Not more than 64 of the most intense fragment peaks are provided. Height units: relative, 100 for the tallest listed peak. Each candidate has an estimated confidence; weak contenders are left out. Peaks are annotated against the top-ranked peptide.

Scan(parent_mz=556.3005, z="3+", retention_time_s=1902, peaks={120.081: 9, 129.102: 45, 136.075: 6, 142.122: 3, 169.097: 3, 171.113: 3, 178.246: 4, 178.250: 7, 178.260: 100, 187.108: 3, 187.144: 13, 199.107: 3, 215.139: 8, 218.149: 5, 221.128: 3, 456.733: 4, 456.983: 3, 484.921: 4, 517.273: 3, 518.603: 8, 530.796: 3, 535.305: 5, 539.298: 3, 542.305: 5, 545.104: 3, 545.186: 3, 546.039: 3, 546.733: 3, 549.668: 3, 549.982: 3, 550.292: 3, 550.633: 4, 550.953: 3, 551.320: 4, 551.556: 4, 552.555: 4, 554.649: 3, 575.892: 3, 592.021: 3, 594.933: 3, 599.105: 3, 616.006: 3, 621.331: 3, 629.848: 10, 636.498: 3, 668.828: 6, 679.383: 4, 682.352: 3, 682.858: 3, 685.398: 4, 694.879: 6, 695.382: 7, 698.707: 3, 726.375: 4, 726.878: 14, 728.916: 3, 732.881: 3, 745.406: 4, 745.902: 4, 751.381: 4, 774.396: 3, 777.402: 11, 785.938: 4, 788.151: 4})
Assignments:
218.149	y2
774.396	y7
726.878	y12(2+)
484.921	y12(3+)
777.402	y13(2+)
518.603	y13(3+)
215.139	b2
668.828	b11(2+)
694.879	y12-CH4SO(2+)
745.406	y13-CH4SO(2+)
187.144	a2
550.292	parent-H2O(3+)
120.081	Imm-F
695.382	y12-CH4SO(2+) iso1
745.902	y13-CH4SO(2+) iso1
Possible peptides:
1) LTFQM[Oxidation]KKNAEELKA [high]
Formula: C73H123N19O23S; Monoisotopic mass: 1665.8760 Da; Precursor error: +2.2 ppm; Bond coverage: 5 of 13; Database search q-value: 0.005; Species: Homo sapiens; Precursor neutral mass: 1665.880 Da; Order not fixed by the main ion series: F3-K7, N8-E11, K13-A14

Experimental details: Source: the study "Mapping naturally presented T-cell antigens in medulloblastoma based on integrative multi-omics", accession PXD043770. The specimen is from Homo sapiens. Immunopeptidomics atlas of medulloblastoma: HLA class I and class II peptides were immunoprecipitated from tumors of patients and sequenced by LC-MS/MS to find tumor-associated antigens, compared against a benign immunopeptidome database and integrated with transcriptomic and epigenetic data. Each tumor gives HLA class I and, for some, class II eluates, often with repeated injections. Sample details: material: brain tumor tissue; clinical group: medulloblastoma; extract: HLA class II immunoprecipitation (Tü39 and L243). The peptides were measured without protease digestion. Instrument and fragmentation method: Orbitrap Fusion Lumos, HCD.